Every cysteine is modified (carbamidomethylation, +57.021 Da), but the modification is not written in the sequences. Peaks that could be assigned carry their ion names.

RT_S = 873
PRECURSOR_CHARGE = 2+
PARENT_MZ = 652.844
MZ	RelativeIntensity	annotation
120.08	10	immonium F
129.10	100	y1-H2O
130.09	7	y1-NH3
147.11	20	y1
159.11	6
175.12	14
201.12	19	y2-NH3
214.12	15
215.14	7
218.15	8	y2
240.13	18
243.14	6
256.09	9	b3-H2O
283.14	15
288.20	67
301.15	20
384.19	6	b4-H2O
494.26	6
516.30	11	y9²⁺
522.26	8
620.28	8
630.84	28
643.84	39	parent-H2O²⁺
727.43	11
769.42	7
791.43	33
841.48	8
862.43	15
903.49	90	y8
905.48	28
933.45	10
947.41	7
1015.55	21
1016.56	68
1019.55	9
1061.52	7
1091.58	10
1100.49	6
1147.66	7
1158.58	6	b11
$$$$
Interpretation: GSEKPLEQAFAK (90%); VNSVNPTVVM[+15.9949]TK (5%)
More than one sequence is compatible with the scan.
Modified residues: none | Explained intensity: 41% | Backbone bonds with an ion: 4 of 11 | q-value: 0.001

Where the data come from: Biological source: Scophthalmus maximus. Experimental condition: material: liver lipid droplets; time: 48 hours post-injection; treatment: PBS injection (control). The protease here was trypsin. Fragment spectra were generated by HCD and measured on Q Exactive HF.